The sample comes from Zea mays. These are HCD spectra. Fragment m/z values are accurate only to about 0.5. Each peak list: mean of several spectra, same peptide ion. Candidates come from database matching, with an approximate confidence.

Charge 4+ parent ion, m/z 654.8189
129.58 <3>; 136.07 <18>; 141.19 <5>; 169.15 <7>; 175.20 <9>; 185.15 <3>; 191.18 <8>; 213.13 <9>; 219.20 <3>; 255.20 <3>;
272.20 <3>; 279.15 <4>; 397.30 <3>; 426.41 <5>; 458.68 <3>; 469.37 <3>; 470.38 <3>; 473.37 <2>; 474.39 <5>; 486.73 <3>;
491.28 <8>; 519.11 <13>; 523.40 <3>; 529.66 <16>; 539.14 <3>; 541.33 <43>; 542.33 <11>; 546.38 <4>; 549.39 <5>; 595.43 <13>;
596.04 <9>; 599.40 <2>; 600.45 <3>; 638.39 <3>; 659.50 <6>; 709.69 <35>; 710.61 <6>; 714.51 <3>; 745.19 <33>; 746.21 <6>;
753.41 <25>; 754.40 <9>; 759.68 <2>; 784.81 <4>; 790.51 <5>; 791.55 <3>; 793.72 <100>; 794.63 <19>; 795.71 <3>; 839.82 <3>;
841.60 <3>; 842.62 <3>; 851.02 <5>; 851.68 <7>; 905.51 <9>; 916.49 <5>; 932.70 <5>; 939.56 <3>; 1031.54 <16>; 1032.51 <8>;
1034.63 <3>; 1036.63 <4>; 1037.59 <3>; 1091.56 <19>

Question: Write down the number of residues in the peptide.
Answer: Its length is 23 residues.

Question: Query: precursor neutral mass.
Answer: Applying (m/z − 1.00728) × 4 yields 2615.246 Da.

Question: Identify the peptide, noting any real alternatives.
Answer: DRGPDPDYDPALDIERIESSTVR
Confidence: firm

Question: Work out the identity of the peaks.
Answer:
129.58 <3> ?; 136.07 <18> Y immonium; 141.19 <5> ?; 169.15 <7> ?; 175.20 <9> y1; 185.15 <3> ?; 191.18 <8> ?; 213.13 <9> ?; 219.20 <3> ?; 255.20 <3> b2-NH3;
272.20 <3> b2; 279.15 <4> ?; 397.30 <3> ?; 426.41 <5> b4; 458.68 <3> ?; 469.37 <3> ?; 470.38 <3> ?; 473.37 <2> ?; 474.39 <5> ?; 486.73 <3> ?;
491.28 <8> ?; 519.11 <13> ?; 523.40 <3> ?; 529.66 <16> y14+++; 539.14 <3> ?; 541.33 <43> b5; 542.33 <11> b5 iso1; 546.38 <4> ?; 549.39 <5> y5; 595.43 <13> y10++;
596.04 <9> ?; 599.40 <2> ?; 600.45 <3> b11++; 638.39 <3> b6; 659.50 <6> ?; 709.69 <35> y12++; 710.61 <6> ?; 714.51 <3> b13++; 745.19 <33> y13++; 746.21 <6> ?;
753.41 <25> b7; 754.40 <9> b7 iso1; 759.68 <2> ?; 784.81 <4> ?; 790.51 <5> ?; 791.55 <3> ?; 793.72 <100> y14++; 794.63 <19> ?; 795.71 <3> ?; 839.82 <3> ?;
841.60 <3> ?; 842.62 <3> ?; 851.02 <5> y15++; 851.68 <7> ?; 905.51 <9> ?; 916.49 <5> b8; 932.70 <5> y16++; 939.56 <3> ?; 1031.54 <16> b9; 1032.51 <8> b9 iso1;
1034.63 <3> b18++; 1036.63 <4> ?; 1037.59 <3> ?; 1091.56 <19> ?